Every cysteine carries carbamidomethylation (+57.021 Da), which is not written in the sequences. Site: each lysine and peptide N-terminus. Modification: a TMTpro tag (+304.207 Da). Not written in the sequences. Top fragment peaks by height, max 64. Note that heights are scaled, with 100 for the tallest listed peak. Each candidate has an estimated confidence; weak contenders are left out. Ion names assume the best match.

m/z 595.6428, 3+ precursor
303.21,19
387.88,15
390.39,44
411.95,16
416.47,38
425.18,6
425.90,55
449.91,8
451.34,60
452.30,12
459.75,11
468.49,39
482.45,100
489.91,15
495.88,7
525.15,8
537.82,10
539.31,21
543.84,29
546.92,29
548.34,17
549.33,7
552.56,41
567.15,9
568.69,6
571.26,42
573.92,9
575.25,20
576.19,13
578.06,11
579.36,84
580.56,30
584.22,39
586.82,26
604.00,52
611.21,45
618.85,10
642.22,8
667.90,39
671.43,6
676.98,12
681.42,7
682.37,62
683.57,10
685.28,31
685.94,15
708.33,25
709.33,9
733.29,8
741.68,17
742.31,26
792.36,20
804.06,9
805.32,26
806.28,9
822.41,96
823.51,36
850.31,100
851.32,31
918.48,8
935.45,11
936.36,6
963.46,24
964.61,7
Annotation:
m/z 303.21: y2
m/z 411.95: y6^2
m/z 416.47: y3
m/z 468.49: y7^2
m/z 482.45: b6^2
m/z 539.31: a2 or b7^2
m/z 552.56: y9^2
m/z 579.36: y4
m/z 580.56: y4+i
m/z 604.00: b8^2
m/z 682.37: b3
m/z 685.28: b9^2
m/z 708.33: y5
m/z 709.33: y5+i
m/z 822.41: y6
m/z 823.51: y6+i
m/z 850.31: b5
m/z 851.32: b5+i
m/z 918.48: y7-NH3
m/z 935.45: y7
m/z 936.36: y7+i
m/z 963.46: b6
m/z 964.61: b6+i
Best candidate: DFDPAINEYLQR
Conf.: 99%
Other contenders: n/a
PTMs: only the fixed ones | Mass error: +0.0 ppm | Cleavages seen: 7 of 11 | Order taken from the database: D1-D3, P4-A5, Q11-R12

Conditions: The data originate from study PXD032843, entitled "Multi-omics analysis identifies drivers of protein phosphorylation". The sample is from Mus musculus. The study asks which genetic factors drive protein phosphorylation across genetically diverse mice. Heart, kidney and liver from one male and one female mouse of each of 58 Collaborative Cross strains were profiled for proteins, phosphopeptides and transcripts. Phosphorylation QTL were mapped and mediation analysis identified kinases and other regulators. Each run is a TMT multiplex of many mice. Cleavage enzyme: trypsin. Acquired with CID fragmentation. Fragment m/z values are accurate only to about 0.5.